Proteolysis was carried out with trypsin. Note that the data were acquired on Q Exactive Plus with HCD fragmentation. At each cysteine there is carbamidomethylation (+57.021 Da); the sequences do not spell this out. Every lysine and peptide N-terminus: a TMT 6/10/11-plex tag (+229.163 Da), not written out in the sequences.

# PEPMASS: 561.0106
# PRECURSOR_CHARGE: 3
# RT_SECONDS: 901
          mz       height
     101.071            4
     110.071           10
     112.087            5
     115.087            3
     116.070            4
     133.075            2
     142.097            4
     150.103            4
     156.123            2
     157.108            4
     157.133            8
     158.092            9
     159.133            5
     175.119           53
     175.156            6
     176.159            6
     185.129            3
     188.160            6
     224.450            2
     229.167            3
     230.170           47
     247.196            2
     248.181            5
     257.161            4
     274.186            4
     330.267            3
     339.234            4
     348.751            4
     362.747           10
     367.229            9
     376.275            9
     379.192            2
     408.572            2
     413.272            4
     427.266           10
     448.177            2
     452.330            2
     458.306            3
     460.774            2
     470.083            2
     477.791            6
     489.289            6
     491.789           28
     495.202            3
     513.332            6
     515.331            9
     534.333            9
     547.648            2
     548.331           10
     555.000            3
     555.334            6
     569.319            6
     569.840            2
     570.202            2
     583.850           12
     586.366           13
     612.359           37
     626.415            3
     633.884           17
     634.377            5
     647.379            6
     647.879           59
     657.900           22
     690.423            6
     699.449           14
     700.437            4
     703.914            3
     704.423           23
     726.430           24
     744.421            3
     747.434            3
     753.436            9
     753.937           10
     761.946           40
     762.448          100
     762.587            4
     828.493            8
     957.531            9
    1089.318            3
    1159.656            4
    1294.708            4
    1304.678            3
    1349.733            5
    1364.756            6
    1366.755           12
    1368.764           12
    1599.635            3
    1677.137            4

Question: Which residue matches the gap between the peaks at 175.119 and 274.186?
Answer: Gap: 99.067 | Match: valine (V) | Residue mass: 99.068

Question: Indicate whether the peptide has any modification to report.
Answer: No.

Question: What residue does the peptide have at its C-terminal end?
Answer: R (arginine).

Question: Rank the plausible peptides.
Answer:
  HKEELAGALVR, probability 0.99

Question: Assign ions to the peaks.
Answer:
- 647.879: b(8) 2+
- 175.119: y(1)
- 230.170: intact tag
- 612.359: b(7) 2+
- 491.789: b(4) 2+
- 704.423: b(9) 2+
- 657.900: y(10) 2+
- 699.449: y(7)
- 586.366: y(6)
- 583.850: b(6) 2+
- 110.071: imm. H
- 548.331: b(5) 2+
- 427.266: b(3) 2+
- 362.747: b(2) 2+
- 367.229: b(1)
- 957.531: y(9)
- 515.331: y(5)
- 158.092: y(1)-NH3
- 828.493: y(8)
- 157.133: LA-CO internal
- 555.334: prec-NH3 3+
- 112.087: imm. R-NH3
- 339.234: a(1)
- 257.161: y(2)-NH3
- 274.186: y(2)
- 157.108: y(1)-H2O
- 458.306: y(4)
- 555.000: prec-H2O 3+
- 185.129: LA internal

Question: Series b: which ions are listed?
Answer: b1, b2, b3, b4, b5, b6, b7, b8 and b9.

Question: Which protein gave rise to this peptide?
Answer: RAS protein activator like 3 (RASAL3, A0A8V0XAM2), residues 519 to 529 (other genes whose proteins hold it: 1).

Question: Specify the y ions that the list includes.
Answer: y1, y2, y4, y5, y6, y7, y8, y9 and y10.

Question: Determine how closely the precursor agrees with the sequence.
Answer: Compared with the calculated m/z (561.0102), the error amounts to +0.7 ppm.